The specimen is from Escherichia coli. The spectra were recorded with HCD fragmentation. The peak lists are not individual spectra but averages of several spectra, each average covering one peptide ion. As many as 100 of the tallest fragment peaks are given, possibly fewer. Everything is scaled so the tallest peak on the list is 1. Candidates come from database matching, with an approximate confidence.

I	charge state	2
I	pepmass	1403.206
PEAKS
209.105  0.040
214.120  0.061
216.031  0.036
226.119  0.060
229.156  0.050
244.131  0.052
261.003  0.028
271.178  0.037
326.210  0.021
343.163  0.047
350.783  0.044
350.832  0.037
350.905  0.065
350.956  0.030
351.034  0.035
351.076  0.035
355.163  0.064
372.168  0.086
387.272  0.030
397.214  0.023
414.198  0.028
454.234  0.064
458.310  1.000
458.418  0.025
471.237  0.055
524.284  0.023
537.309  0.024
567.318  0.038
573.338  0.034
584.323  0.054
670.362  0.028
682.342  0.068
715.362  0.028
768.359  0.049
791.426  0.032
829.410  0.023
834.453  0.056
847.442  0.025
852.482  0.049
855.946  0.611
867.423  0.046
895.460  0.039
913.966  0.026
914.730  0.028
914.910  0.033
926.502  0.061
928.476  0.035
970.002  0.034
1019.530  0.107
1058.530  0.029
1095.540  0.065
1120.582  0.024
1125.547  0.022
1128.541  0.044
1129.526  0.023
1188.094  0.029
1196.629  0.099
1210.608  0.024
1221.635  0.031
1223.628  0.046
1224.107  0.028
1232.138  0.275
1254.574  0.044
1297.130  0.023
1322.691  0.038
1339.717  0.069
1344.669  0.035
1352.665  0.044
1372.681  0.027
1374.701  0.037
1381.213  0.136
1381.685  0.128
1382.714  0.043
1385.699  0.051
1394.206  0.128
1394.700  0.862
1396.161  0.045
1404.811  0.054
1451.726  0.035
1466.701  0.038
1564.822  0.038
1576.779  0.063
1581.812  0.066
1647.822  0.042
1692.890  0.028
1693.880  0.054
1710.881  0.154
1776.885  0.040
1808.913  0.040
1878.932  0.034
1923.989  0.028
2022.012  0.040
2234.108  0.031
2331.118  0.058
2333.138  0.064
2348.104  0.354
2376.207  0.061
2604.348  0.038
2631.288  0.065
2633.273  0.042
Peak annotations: y3 387.27, y4 458.31, y5 573.34, y7 834.45, y11 1339.72, y13 1581.81, y13^2 791.43, y14 1710.88, y14^2 855.95, y16^2 970.00, y17^2 1019.53, y20^2 1196.63, y21^2 1232.14, b2 214.12, b3 343.16, b4 414.20, b7 768.36, b8 867.42, b10 1095.54, b13 1466.70, b20 2348.10, b23 2631.29, y2-17 271.18, y6-17 670.36, y9-17 1120.58, y10-17 1221.64, y11-17 1322.69, y12-17 1451.73, y13-17 1564.82, y14-18 1692.89, y14-17 1693.88, y14-17^2 847.44, y15-17 1808.91, y20-17^2 1188.09, y21-17^2 1223.63, b20-17 2331.12, precursor-18^2 1394.21, precursor-17^2 1394.70, internal PQ 226.12, internal PQE 355.16, internal VEAP 397.21, internal PQEV 454.23, internal PQEVI 567.32, internal PQEVID 682.34
Putative IDs:
#1 NVEAPQEVIDELETTFRFNDAVIR (confidence 99%)
Cleavages seen: 13 of 23
Protein: Small ribosomal subunit protein bS6 (rpsF, P02358)
Protein positions: 63-86
Stretches of unproven order: N1-V2, P5-E7, I9-D10, L12-E13, T14-R17, F18-N19, V22-I23